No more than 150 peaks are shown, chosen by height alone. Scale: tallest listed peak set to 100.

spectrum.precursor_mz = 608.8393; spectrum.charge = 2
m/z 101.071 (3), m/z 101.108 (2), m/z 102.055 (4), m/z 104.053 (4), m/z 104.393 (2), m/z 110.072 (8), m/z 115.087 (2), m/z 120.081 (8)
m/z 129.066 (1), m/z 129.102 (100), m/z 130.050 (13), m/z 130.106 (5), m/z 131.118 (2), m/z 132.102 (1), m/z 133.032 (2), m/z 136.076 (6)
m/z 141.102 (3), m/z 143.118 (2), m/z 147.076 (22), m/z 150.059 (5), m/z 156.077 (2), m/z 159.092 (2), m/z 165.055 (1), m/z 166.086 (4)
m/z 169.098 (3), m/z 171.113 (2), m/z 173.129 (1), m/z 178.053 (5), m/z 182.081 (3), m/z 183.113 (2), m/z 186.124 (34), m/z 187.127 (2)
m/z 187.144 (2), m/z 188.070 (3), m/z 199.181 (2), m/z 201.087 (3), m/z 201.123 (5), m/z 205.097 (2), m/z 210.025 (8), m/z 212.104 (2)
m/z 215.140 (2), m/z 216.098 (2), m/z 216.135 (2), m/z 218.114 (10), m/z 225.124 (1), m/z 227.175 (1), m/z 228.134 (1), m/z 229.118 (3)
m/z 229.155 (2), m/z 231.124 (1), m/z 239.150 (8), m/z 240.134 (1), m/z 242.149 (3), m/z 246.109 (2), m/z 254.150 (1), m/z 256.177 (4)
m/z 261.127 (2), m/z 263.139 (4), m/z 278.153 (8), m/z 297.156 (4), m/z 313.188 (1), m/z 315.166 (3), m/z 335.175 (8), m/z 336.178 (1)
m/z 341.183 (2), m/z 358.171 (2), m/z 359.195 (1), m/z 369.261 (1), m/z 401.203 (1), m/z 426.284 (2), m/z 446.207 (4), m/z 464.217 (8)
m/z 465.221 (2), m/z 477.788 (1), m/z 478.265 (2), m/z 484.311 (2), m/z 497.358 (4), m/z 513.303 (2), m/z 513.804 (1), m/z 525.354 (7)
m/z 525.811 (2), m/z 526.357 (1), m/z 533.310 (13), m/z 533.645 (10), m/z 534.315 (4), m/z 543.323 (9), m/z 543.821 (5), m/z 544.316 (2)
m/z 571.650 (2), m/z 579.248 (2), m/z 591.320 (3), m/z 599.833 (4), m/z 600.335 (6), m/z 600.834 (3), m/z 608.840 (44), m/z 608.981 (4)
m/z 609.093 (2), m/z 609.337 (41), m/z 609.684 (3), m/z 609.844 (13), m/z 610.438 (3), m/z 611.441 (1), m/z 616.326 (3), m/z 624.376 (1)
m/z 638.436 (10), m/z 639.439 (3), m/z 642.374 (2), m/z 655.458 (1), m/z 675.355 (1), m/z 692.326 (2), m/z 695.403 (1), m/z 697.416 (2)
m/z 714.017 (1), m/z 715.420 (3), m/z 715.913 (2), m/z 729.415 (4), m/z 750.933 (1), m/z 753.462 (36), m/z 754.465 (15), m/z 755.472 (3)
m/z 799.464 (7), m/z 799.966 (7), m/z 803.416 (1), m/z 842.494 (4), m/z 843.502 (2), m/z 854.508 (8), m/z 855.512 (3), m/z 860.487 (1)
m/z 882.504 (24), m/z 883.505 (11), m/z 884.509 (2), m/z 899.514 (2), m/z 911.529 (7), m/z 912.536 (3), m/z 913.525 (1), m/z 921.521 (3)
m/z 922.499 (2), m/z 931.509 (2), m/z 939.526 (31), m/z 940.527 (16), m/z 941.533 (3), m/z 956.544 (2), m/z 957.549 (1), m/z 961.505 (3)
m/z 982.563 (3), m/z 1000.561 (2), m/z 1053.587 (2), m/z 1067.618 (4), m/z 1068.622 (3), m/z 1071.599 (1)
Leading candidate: VRIGVLDEGKM, confident, 99%
Modified residues: none
Molecular formula: C52H93N15O16S
Error: -0.4 ppm
Share of listed intensity explained: 46%
Bond coverage: 9 of 10
Protein's organism: Homo sapiens
Neutral mass: 1215.664 Da
Order taken from the database: V1-R2
Peak identities:
  101.108 immonium K
  102.055 immonium E
  104.053 immonium M
  150.059 y1
  239.150 b2-NH3
  256.177 b2
  261.127 y2-NH3
  278.153 y2
  297.156 int. EGK-H2O
  315.166 int. EGK
  335.175 y3
  336.178 y3 iso1
  369.261 b3
  426.284 b4
  446.207 y4-H2O
  464.217 y4
  465.221 y4 iso1
  497.358 a5
  525.354 b5
  526.357 b5 iso1
  579.248 y5
  599.833 precursor-H2O++
  608.840 precursor++
  609.337 precursor++ iso1
  609.844 precursor++ iso2
  610.438 a6
  611.441 a6 iso1
  638.436 b6
  639.439 b6 iso1
  692.326 y6
  753.462 b7
  754.465 b7 iso1
  755.472 b7 iso2
  854.508 a8
  855.512 a8 iso1
  882.504 b8
  883.505 b8 iso1
  884.509 b8 iso2
  911.529 a9
  912.536 a9 iso1
  921.521 b9-H2O
  922.499 b9-NH3
  939.526 b9
  940.527 b9 iso1
  941.533 b9 iso2
  961.505 y9
  1067.618 b10
  1068.622 b10 iso1

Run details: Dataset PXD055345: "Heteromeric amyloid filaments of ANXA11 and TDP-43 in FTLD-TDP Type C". Material from Homo sapiens was analysed. Recorded for this sample: material: prefrontal cortex, sarkosyl-insoluble filament extract; clinical group: FTLD-TDP type C; extract: sarkosyl-insoluble, chymotrypsin digest; fraction: 3. Proteolysis was carried out with chymotrypsin. Instrument: Q Exactive Plus (fragmentation by HCD).